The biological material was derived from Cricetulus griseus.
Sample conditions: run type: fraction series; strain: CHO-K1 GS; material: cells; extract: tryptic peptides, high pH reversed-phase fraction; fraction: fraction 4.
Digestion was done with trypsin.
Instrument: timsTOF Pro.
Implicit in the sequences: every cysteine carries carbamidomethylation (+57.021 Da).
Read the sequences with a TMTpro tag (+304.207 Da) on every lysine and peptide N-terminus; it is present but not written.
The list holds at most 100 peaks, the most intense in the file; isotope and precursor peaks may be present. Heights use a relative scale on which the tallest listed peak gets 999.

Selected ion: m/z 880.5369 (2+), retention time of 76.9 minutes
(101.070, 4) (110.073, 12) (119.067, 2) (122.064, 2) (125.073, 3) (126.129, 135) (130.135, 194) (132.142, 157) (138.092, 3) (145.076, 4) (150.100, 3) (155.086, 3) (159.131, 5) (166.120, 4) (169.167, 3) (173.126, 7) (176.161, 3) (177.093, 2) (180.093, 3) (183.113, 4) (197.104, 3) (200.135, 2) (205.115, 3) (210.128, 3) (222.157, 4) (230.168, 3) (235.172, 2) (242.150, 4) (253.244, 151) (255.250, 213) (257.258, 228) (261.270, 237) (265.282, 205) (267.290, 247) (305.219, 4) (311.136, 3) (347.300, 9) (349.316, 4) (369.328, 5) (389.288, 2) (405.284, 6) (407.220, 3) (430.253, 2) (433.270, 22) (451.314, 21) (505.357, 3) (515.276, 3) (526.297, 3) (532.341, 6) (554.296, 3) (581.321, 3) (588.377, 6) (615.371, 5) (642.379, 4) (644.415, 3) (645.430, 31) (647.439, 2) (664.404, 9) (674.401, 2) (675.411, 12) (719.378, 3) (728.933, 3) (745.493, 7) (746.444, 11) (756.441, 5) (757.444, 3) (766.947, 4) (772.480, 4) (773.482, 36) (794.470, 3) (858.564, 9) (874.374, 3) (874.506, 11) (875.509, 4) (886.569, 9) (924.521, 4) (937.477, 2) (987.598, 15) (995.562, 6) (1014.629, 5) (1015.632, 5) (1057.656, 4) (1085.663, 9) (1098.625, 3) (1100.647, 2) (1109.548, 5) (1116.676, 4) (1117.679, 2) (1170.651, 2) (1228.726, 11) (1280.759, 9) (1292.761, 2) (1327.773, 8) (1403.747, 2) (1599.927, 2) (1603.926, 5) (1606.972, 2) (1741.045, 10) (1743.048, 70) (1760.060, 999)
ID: QVLQLQASHK
Assignment confidence: 0.90
Next best: nothing close
Chemical formula: C66[13C]14H136N18[15N]4O21 | Monoisotopic mass: 1759.0601 Da | Share of listed intensity explained: 52% | Bond coverage: 9 of 9 | Precursor neutral mass: 1759.059 Da | Order taken from the database: none
Assigned peaks: 101.070: imm. Q | 110.073: imm. H | 126.129: tag reporter | 130.135: tag reporter | 132.142: tag reporter | 405.284: a(1) | 433.270: b(1) | 451.314: y(1) | 532.341: b(2) | 588.377: y(2) | 645.430: b(3) | 664.404: y(9)++ | 675.411: y(3) | 746.444: y(4) | 756.441: b(4)-NH3 | 757.444: b(4)-NH3 M+1 | 773.482: b(4) | 874.506: y(5) | 875.509: y(5) M+1 | 886.569: b(5) | 987.598: y(6) | 1014.629: b(6) | 1015.632: b(6) M+1 | 1085.663: b(7) | 1098.625: y(7)-NH3 | 1228.726: y(8) | 1327.773: y(9) | 1760.060: prec